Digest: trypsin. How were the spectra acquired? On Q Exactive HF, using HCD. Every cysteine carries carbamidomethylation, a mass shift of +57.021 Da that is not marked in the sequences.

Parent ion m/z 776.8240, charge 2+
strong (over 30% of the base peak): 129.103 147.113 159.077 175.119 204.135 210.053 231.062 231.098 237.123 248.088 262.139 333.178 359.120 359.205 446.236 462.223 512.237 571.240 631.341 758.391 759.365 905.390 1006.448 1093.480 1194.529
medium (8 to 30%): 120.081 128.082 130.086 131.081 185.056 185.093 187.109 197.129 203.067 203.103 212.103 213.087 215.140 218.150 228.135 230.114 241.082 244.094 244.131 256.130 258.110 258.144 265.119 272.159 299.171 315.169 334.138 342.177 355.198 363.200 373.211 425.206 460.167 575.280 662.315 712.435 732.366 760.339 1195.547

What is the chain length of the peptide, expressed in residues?
Length: 14 residues.

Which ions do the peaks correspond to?
m/z 175.119: y1
m/z 203.067: a2
m/z 231.062: b2
m/z 342.177: y3-NH3
m/z 359.120: b3
m/z 359.205: y3
m/z 446.236: y4
m/z 460.167: b4
m/z 575.280: y5
m/z 662.315: y6
m/z 905.390: y8
m/z 1006.448: y9
m/z 1093.480: y10
m/z 1194.529: y11

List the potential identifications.
DDQTSTENSESPSR
Confidence: near certain

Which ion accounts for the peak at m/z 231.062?
The ion observed at m/z 231.062 is b2. It represents the first 2 residues (DD), charge 1+.